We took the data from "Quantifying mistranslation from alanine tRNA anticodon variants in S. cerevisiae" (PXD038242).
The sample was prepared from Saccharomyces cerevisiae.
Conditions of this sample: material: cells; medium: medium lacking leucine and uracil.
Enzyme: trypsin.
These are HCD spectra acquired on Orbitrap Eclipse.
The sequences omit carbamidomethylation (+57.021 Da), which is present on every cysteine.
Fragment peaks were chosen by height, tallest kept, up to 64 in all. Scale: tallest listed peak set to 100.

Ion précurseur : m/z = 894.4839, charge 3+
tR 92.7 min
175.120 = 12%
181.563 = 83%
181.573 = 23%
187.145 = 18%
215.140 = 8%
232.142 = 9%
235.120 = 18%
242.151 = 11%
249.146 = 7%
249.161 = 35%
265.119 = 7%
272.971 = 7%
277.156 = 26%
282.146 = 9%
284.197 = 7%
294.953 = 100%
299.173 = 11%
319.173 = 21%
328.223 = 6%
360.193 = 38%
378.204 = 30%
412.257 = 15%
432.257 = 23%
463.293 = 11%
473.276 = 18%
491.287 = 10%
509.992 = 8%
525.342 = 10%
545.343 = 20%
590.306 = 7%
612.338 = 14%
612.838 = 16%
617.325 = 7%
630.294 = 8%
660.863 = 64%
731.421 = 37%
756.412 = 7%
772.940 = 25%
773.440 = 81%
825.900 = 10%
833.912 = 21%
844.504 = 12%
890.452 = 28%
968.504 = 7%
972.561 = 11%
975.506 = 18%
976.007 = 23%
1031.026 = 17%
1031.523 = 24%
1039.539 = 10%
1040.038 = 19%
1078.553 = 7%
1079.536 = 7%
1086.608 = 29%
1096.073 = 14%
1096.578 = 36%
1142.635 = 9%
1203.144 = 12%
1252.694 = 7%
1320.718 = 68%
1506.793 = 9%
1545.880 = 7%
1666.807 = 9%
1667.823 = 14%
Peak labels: y1 +R (175.120) | y2 +G (232.142) | y3 +S (319.173) | y4 +I (432.257) | y5 +I (545.343) | y6 +W (731.421) | y7 +I (844.504) | y8 +Q (972.561) | y9 +N (1086.608) | y10++ +H (612.338) | y11 +P (1320.718) | y11++ (660.863) | y13 +AD (1506.793) | y14 +C (1666.807) | y14++ (833.912) | y15++ +L (890.452) | y16++ +K[Acetyl] (975.506) | y17++ +Q (1039.539) | y18++ +L (1096.073) | y20++ +TI (1203.144) | b2 +LY (277.156) | b3 +T (378.204) | b4 +I (491.287) | b16++ (976.007) | y17-NH3++ (1031.026) | b3-H2O (360.193) | b4-H2O (473.276) | a2 (249.161) | a4 (463.293) | internal-TI-CO (187.145) | internal-TI (215.140) | internal-PH (235.120) | internal-LQ (242.151) | internal-YT (265.119) | internal-K[Acetyl]L (284.197) | internal-QK[Acetyl] (299.173) | internal-TIL (328.223) | internal-LQK[Acetyl] (412.257) | internal-ILQK[Acetyl] (525.342) | internal-PHNQI (590.306) | y10++ iso1 (612.838) | y17-NH3++ iso1 (1031.523) | y17++ iso1 (1040.038) | y14 iso1 (1667.823)
Candidate: LYTILQK[Acetyl]LCADPHNQIWIISGR
Certainty: 99%
PTMs: acetylation on K7
Formula: C122H193N33O33S
Matched intensity: 65%
Measured neutral mass: 2680.430 Da
Order taken from the database: L1-Y2, A10-D11